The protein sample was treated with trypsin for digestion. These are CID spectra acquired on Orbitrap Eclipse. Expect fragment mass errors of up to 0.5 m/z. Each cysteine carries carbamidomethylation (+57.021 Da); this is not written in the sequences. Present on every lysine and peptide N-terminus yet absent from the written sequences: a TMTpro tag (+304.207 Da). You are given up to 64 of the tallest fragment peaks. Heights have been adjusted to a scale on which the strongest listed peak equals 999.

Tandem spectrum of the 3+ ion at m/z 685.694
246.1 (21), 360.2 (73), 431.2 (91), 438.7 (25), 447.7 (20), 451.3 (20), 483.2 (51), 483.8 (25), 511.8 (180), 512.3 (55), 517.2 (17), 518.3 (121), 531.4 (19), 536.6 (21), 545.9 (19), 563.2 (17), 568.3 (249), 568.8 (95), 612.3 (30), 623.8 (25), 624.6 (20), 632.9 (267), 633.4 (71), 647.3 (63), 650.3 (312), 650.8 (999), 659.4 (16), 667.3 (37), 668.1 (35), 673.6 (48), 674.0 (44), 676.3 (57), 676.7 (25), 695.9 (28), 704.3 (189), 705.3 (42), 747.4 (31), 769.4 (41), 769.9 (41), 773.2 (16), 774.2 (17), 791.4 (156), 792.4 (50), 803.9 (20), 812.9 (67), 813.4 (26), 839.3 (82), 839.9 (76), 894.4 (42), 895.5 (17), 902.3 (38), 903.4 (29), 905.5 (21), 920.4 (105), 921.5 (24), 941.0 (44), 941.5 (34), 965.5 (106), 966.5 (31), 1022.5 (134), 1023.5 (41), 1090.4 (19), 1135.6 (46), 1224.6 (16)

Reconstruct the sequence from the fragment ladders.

The neutral mass is 2054.060 Da for the 3+ precursor at m/z 685.694.

From a start of water plus a proton (19.018), the y ions read from the C-terminal end:
y2 246.1: +227.1 = a mass that would fit A + R, or L/I + N, or Q + V
y3 360.2: +114.1 = N
y4 431.2: +71.0 = A
y5 518.3: +87.1 = S
y6 647.3: +129.0 = E
y7 704.3: +57.0 = G
y8 791.4: +87.1 = S
y9 920.4: +129.0 = E
y11 1090.4: +170.0 = a mass that would fit A + V, or G + L/I
MH+ exceeds the last y ion by 964.7, corresponding to a stretch of undetermined residues

b series, read from the N-terminus, beginning at a proton (1.007):
b2 531.4: +530.4 = a mass that would fit E + P, or L/I + L/I, after taking off the terminal +304.21
b4 747.4: +216.0 = a mass that would fit D + T, or E + S
b5 894.4: +147.0 = F
b6 965.5: +71.1 = A
b7 1022.5: +57.0 = G
b8 1135.6: +113.1 = L/I

Reading, N- to C-terminus: <530.4><216.0>FAGLESGESAN<227.1> (unresolved stretches are given as masses). Mass does not tell L from I, so L stands for either.

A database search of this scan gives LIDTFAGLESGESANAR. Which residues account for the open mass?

- (tmtpro)-LI: calculated 530.375, observed 530.4
- DT: calculated 216.075, observed 216.0
- AR: calculated 227.138, observed 227.1
Calculated mass 2054.060 Da; observed 2054.060 Da.

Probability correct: 99%
Marked peaks: 246.1 -> y2; 360.2 -> y3; 431.2 -> y4; 518.3 -> y5; 647.3 -> y6; 704.3 -> y7; 791.4 -> y8; 920.4 -> y9; 1090.4 -> y11; 531.4 -> b2; 747.4 -> b4; 894.4 -> b5; 965.5 -> b6; 1022.5 -> b7; 511.8 -> b7^2+; 1135.6 -> b8; 568.3 -> b8^2+; 632.9 -> b9^2+; 769.4 -> b12^2+; 812.9 -> b13^2+; 905.5 -> b15^2+; 941.0 -> b16^2+; 902.3 -> y9-18; 623.8 -> b9-18^2+; 695.9 -> b11-18^2+; 803.9 -> b13-18^2+; 839.3 -> b14-18^2+; 792.4 -> y8 isotope; 895.5 -> b5 isotope; 921.5 -> y9 isotope; 966.5 -> b6 isotope; 1023.5 -> b7 isotope